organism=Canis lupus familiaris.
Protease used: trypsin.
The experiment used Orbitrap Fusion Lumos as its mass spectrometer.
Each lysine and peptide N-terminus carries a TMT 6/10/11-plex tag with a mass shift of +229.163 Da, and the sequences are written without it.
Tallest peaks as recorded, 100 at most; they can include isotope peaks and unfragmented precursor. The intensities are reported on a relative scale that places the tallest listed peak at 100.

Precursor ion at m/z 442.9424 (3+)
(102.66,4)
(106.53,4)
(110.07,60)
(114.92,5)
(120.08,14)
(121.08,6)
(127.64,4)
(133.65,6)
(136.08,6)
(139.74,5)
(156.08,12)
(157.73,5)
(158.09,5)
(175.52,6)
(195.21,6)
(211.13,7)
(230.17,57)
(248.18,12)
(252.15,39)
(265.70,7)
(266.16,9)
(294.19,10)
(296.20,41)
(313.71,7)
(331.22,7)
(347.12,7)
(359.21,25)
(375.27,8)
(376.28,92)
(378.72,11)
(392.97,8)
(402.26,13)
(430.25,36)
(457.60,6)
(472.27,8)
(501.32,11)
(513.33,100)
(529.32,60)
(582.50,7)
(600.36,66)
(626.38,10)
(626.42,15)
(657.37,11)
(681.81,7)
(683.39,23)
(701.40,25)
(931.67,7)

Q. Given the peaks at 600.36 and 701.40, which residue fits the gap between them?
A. The residue mass of threonine (T) is 101.05, which matches the gap of 101.04.

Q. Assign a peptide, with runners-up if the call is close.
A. EAVATLHK
How sure: very strong, 99%

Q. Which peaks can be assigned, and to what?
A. y1 = 376.28, y2 = 513.33, y3 = 626.42, y3++ = 313.71, b1 = 359.21, b2 = 430.25, b3 = 529.32, b4 = 600.36, b5 = 701.40, b5-H2O = 683.39, a1 = 331.22, a2 = 402.26, a3 = 501.32, imm(H) = 110.07, tag ion = 230.17

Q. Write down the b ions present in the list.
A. b1, b2, b3, b4 and b5.

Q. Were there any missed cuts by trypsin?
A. It has none.

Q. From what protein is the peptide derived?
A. Cohesin subunit SA (STAG1, A0A8I3PFS1), residues 968 to 975.